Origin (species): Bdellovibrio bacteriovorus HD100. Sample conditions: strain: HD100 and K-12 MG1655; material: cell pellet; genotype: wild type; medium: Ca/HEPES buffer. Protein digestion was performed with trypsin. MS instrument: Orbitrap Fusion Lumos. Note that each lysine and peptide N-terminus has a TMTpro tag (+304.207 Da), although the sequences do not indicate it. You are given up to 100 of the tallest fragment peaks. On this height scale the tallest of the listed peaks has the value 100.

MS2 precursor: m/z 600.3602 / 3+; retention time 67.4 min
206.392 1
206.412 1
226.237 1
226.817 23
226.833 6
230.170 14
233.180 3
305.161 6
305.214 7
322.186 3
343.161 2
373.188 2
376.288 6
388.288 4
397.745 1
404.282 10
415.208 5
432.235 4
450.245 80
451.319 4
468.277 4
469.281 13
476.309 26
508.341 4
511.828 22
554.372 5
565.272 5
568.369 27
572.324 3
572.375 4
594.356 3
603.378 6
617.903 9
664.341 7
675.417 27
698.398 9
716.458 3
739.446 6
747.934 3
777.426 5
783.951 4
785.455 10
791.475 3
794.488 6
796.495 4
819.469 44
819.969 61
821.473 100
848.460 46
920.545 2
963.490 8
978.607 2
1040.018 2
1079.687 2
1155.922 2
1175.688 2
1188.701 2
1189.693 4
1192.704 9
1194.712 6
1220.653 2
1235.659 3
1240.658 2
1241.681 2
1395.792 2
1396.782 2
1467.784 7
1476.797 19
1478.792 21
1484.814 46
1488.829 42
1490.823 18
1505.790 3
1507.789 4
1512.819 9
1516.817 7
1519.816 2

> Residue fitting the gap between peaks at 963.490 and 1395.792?
With a residue mass of 432.302, lysine (K) with a TMTpro tag matches the gap of 432.302.

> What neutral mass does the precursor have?
1798.059 Da, where the mass equals 3 times (m/z − 1.00728).

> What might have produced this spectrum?
VKDAIVDQFR, probability 0.99

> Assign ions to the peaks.
y2	322.19
y3	450.25
y4	565.27
y5	664.34
y6	777.43
y7	848.46
y8	963.49
y9	1395.79
y9 2+	698.40
b1	404.28
b3 2+	476.31
b4 2+	511.83
b5 2+	568.37
b6 2+	617.90
b7 2+	675.42
b8 2+	739.45
y2-NH3	305.16
y3-H2O	432.24
a1	376.29
precursor-H2O 3+	594.36
int. VDQ	343.16
whole tag	305.21

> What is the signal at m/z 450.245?
The peak at m/z 450.245 is y3: the last 3 residues (QFR), charge 1+.